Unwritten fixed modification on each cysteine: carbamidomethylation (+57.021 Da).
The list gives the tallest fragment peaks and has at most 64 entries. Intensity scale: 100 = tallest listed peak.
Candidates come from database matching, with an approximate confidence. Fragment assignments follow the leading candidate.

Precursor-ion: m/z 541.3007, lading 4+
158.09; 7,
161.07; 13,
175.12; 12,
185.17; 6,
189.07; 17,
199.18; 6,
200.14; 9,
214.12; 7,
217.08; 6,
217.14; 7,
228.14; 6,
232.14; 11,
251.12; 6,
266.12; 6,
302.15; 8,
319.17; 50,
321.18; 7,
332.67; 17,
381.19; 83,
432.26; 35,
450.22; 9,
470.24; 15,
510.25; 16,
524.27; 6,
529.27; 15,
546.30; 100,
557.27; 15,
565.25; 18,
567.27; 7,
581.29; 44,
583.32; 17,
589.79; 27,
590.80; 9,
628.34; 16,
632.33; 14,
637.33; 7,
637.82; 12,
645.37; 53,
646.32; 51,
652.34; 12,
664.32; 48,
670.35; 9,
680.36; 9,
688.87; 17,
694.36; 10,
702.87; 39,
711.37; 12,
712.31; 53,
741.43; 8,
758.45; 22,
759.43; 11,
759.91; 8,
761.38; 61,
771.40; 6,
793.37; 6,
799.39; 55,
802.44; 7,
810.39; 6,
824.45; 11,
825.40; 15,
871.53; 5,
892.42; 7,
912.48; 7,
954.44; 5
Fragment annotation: y1 +R at 175.12 | y2 +G at 232.14 | y3 +S at 319.17 | y4 +L at 432.26 | y5 +N at 546.30 | y6 +V at 645.37 | y7 +I at 758.45 | y8 +L at 871.53 | b4 at 510.25 | b5 +A at 581.29 | b7 +PD at 793.37 | b10++ +KEQ at 589.79 | b11++ +L at 646.32 | b12++ +L at 702.87 | y1-NH3 at 158.09 | y3-NH3 at 302.15 | y5-NH3 at 529.27 | y6-NH3 at 628.34 | y7-NH3 at 741.43 | b11-H2O++ at 637.33 | b11-NH3++ at 637.82 | b12-NH3++ at 694.36 | a2 at 217.14 | NL-CO internal at 200.14 | VN internal at 214.12 | NL internal at 228.14 | HQ internal at 266.12 | PDKEQL internal at 711.37
Candidates:
- MIHQAPDKEQLLIVNLSGR, 99%
Elemental formula: C94H160N28O28S; Calculated mass: 2161.1678 Da; Error: +2.7 ppm; Cleavages seen: 12 of 18; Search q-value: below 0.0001; From protein: Tryptophan synthase beta chain (trpB, Q7N486); Neutral mass: 2161.174 Da; Residues whose order the peaks leave open: M1-Q4, P6-D7, K8-Q10
Likely also present: TRPDLSEIFDESSK (3+, m/z 541.93): y3 at 321.18 | y4 at 450.22 | b4 at 470.24 | y5 at 565.25 | b5 at 583.32 | b6 at 670.35 | y6 at 712.31 | b7 at 799.39 | y7 at 825.40 | b8 at 912.48 | y8 at 954.44

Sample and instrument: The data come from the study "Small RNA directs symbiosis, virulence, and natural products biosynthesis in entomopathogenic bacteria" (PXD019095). Sample from Photorhabdus laumondii. Cleavage enzyme: trypsin. Note that the instrument was Q Exactive.